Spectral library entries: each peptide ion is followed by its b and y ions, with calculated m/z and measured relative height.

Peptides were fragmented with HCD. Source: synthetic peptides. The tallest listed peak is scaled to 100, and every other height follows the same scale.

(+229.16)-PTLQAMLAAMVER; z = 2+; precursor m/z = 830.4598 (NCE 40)
productMz 175.119 ab 100 assignment y1+, productMz 740.450 ab 70 assignment b5+, productMz 871.491 ab 67 assignment b6+, productMz 428.271 ab 50 assignment b2+, productMz 669.413 ab 44 assignment b4+
productMz 541.355 ab 32 assignment b3+, productMz 991.506 ab 27 assignment y9+, productMz 1119.565 ab 25 assignment y10+, productMz 1126.649 ab 22 assignment b9+, productMz 984.575 ab 21 assignment b7+
productMz 1055.612 ab 19 assignment b8+, productMz 789.429 ab 16 assignment y7+, productMz 1232.649 ab 16 assignment y11+, productMz 676.345 ab 13 assignment y6+, productMz 605.308 ab 12 assignment y5+
productMz 920.469 ab 12 assignment y8+, productMz 534.270 ab 11 assignment y4+, productMz 304.162 ab 10 assignment y2+, productMz 403.230 ab 9 assignment y3+, productMz 1333.697 ab 7 assignment y12+
productMz 1257.690 ab 4 assignment b10+

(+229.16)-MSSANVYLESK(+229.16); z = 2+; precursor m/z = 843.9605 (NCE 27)
productMz 463.308 ab 100 assignment y2+, productMz 868.498 ab 74 assignment y5+, productMz 819.423 ab 69 assignment b6+, productMz 361.211 ab 67 assignment b1+, productMz 592.350 ab 45 assignment y3+
productMz 720.355 ab 42 assignment b5+, productMz 705.434 ab 39 assignment y4+, productMz 376.276 ab 37 assignment y1+, productMz 982.487 ab 33 assignment b7+, productMz 448.243 ab 30 assignment b2+
productMz 606.312 ab 30 assignment b4+, productMz 1224.613 ab 30 assignment b9+, productMz 1326.710 ab 28 assignment y10+, productMz 535.275 ab 26 assignment b3+, productMz 1095.571 ab 22 assignment b8+
productMz 1081.609 ab 19 assignment y7+, productMz 967.566 ab 16 assignment y6+, productMz 1239.678 ab 14 assignment y9+, productMz 1152.646 ab 11 assignment y8+, productMz 1311.645 ab 6 assignment b10+

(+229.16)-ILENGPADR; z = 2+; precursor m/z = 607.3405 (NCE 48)
productMz 175.119 ab 100 assignment y1+, productMz 343.254 ab 53 assignment b1+, productMz 456.338 ab 25 assignment b2+, productMz 585.381 ab 23 assignment b3+, productMz 756.445 ab 12 assignment b5+
productMz 629.300 ab 10 assignment y6+, productMz 699.424 ab 10 assignment b4+, productMz 515.257 ab 9 assignment y5+, productMz 458.236 ab 8 assignment y4+, productMz 290.146 ab 5 assignment y2+
productMz 871.427 ab 5 assignment y8+, productMz 758.343 ab 2 assignment y7+

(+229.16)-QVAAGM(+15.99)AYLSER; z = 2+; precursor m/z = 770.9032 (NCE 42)
productMz 358.229 ab 100 assignment b1+, productMz 175.119 ab 66 assignment y1+, productMz 457.297 ab 38 assignment b2+, productMz 528.334 ab 32 assignment b3+, productMz 656.393 ab 26 assignment b5+
productMz 599.371 ab 17 assignment b4+, productMz 738.378 ab 16 assignment y6+, productMz 304.162 ab 11 assignment y2+, productMz 391.194 ab 10 assignment y3+, productMz 504.278 ab 5 assignment y4+
productMz 667.341 ab 5 assignment y5+, productMz 803.428 ab 4 assignment b6+, productMz 874.465 ab 3 assignment b7+, productMz 1037.529 ab 1 assignment b8+

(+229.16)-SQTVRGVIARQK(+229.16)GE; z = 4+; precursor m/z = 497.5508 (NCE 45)
productMz 546.308 ab 100 assignment b3+, productMz 593.859 ab 98 assignment y9++, productMz 445.261 ab 92 assignment b2+, productMz 479.288 ab 81 assignment b7++, productMz 535.830 ab 61 assignment b8++
productMz 562.340 ab 59 assignment y3+, productMz 571.348 ab 42 assignment b9++, productMz 317.202 ab 39 assignment b1+, productMz 515.814 ab 34 assignment y7++, productMz 713.428 ab 34 assignment b11++
productMz 401.243 ab 27 assignment b5++, productMz 429.753 ab 25 assignment b6++, productMz 690.398 ab 25 assignment y4+, productMz 649.399 ab 24 assignment b10++, productMz 459.272 ab 22 assignment y6++
productMz 645.377 ab 22 assignment b4+, productMz 205.082 ab 17 assignment y2+, productMz 148.060 ab 15 assignment y1+, productMz 565.348 ab 14 assignment y8++, productMz 433.268 ab 12 assignment b10+++
productMz 481.298 ab 8 assignment y11+++, productMz 557.667 ab 8 assignment y13+++, productMz 957.568 ab 7 assignment b7+, productMz 423.753 ab 5 assignment y5++, productMz 514.981 ab 5 assignment y12+++
productMz 448.275 ab 3 assignment y10+++, productMz 858.500 ab 3 assignment b6+, productMz 377.235 ab 2 assignment y8+++

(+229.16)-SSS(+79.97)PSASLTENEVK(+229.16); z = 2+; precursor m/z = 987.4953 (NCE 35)
productMz 376.276 ab 100 assignment y1+, productMz 948.520 ab 53 assignment y6+, productMz 317.202 ab 45 assignment b1+, productMz 475.344 ab 39 assignment y2+, productMz 718.430 ab 29 assignment y4+
productMz 404.234 ab 25 assignment b2+, productMz 1403.758 ab 17 assignment y11+, productMz 604.387 ab 15 assignment y3+, productMz 847.472 ab 12 assignment y5+, productMz 1148.636 ab 8 assignment y8+
productMz 1061.604 ab 7 assignment y7+, productMz 1219.673 ab 7 assignment y9+, productMz 1306.705 ab 4 assignment y10+